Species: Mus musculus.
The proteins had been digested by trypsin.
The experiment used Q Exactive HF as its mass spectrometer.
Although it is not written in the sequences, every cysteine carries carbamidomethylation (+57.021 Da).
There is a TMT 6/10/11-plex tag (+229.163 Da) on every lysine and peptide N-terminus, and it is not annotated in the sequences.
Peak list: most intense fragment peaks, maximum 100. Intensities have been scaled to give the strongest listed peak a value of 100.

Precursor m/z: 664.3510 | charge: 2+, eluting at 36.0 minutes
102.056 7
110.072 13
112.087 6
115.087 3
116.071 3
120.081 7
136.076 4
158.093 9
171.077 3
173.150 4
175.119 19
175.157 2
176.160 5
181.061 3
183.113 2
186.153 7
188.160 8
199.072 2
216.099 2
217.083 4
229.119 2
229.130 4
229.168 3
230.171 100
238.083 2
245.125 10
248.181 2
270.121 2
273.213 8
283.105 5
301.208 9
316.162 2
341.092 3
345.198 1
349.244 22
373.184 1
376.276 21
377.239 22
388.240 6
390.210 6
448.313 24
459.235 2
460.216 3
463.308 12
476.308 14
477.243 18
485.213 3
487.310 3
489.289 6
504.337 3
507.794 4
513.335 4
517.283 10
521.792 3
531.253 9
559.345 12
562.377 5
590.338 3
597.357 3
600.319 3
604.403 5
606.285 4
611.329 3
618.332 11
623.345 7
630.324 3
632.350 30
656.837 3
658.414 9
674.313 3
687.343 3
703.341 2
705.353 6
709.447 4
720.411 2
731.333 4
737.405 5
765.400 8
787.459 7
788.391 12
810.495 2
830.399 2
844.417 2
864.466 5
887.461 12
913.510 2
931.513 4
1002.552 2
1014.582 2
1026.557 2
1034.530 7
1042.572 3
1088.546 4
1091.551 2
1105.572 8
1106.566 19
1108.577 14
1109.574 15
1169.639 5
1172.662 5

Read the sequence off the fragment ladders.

Converting the precursor at m/z 664.3510 (2+) to neutral mass gives 1326.687 Da.

y series | from C-terminus | start H2O + H+ (19.018):
y1 175.119: +156.101 = R
y ion 390.210: +215.091 = a gap that may be N + T, or Q + S (this step gives no order)
y ion 477.243: +87.033 = S
y ion 606.285: +129.042 = E
y ion 705.353: +99.068 = V
Delta mass, final y ion to intact peptide (MH+): 622.34 = a gap, left open

In the b series, reading runs from the N-terminus and begins at a proton (1.007):
b1 377.239: +376.232 = F with the terminal +229.16
b2 476.308: +99.069 = V
b3 623.345: +147.037 = M(+15.99)

Result: FVM[+15.9949]VES{215.091}R, incomplete where a mass is shown.

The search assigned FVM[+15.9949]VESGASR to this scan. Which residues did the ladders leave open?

215.091 Da is GAS, whose residues add up to 215.091.
Peptide mass: 1326.680 Da (calculated).

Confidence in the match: very high
Marked peaks: 102.056 (immonium E); 112.087 (immonium R-NH3); 120.081 (immonium F); 158.093 (y1-NH3); 175.119 (y1); 216.099 (int SGA); 230.171 (whole tag); 245.125 (y2-NH3); 316.162 (y3-NH3); 349.244 (a1); 373.184 (y4-NH3); 377.239 (b1); 390.210 (y4); 448.313 (a2); 459.235 (y5-H2O); 460.216 (y5-NH3); 476.308 (b2); 477.243 (y5); 559.345 (b3-CH4SO); 606.285 (y6); 623.345 (b3); 632.350 (p-CH4SO 2+); 658.414 (b4-CH4SO); 687.343 (y7-H2O); 705.353 (y7); 787.459 (b5-CH4SO); 788.391 (y8-CH4SO); 887.461 (y9-CH4SO); 931.513 (b7-CH4SO); 1002.552 (b8-CH4SO)